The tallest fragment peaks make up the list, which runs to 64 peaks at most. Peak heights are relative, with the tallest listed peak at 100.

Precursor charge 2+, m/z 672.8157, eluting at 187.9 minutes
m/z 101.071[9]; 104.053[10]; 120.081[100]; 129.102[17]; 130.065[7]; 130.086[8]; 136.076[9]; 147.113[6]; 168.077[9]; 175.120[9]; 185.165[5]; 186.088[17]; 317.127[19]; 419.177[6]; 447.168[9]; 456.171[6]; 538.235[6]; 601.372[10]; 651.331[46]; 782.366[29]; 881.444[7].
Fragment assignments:
  175.12 y1 +R
  651.33 y5
  782.37 y6 +M
  881.44 y7 +V
  186.09 b2 +QG
  317.13 b3 +M
  168.08 b2-H2O
  447.17 b4-NH3
  101.07 a1
  104.05 M immonium
  120.08 F immonium
Top hit: QGMFVMPFMTR
Match probability: 99%
Share of listed intensity explained: 76%
Precursor neutral mass: 1343.617 Da
Stretches of unproven order: Q1-G2, P7-T10

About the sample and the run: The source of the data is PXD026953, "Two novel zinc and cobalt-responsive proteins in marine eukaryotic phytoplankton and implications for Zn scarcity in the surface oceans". Sample details: organism: Thalassiosira pseudonana; strain: CCMP1335; material: whole cells; treatment: zinc added (no cobalt); time: log phase; medium: EDTA-buffered trace metal seawater medium. Digestion enzyme: trypsin. The mass spectrometer was Q Exactive.